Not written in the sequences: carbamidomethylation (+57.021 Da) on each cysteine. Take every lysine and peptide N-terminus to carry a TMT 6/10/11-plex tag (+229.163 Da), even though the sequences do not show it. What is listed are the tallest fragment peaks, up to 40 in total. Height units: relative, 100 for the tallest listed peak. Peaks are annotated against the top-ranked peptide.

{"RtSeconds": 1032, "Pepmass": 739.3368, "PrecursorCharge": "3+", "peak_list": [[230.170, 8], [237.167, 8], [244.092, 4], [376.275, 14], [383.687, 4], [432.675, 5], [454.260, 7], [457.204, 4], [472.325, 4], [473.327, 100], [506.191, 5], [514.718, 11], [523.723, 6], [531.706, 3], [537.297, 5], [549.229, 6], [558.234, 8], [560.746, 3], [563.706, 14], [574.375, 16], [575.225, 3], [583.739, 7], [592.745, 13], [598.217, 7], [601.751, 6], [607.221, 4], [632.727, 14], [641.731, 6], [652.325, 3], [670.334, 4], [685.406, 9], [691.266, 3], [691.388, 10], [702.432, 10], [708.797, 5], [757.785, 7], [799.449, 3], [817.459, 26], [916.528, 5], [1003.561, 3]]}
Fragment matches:
230.170: intact tag
237.167: y2^2
244.092: DQ internal
376.275: y1
383.687: b5-98^2
432.675: b5^2
454.260: b2
457.204: b6-98^2
473.327: y2
506.191: b6^2
514.718: b7-98^2
537.297: b3-98
558.234: b8-98^2
563.706: b7^2
574.375: y3
598.217: b8-18^2
601.751: b9-98^2
607.221: b8^2
641.731: b9-18^2
652.325: b4-98
685.406: y4-17
691.266: b10-18^2
702.432: y4
708.797: b11-98^2
757.785: b11^2
799.449: y5-18
817.459: y5
916.528: y6
1003.561: y7
Best hit: SHT(+79.97)DNM(+15.99)DSSVDQTPK (75%); else S(+79.97)HTDNM(+15.99)DSSVDQTPK (25%)
Protein: Protein NDRG1a isoform X1 (ndrg1a, A0AC58HZ95); Position in protein: 372-386; Measured neutral mass: 2214.989 Da

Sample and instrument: Species: Danio rerio. Sample details: material: liver; extract: IMAC phosphopeptide enrichment; tmt mix: wild type and elovl6 knockout livers. The digest was prepared with trypsin. Note that the data were acquired on Q Exactive Plus with HCD fragmentation.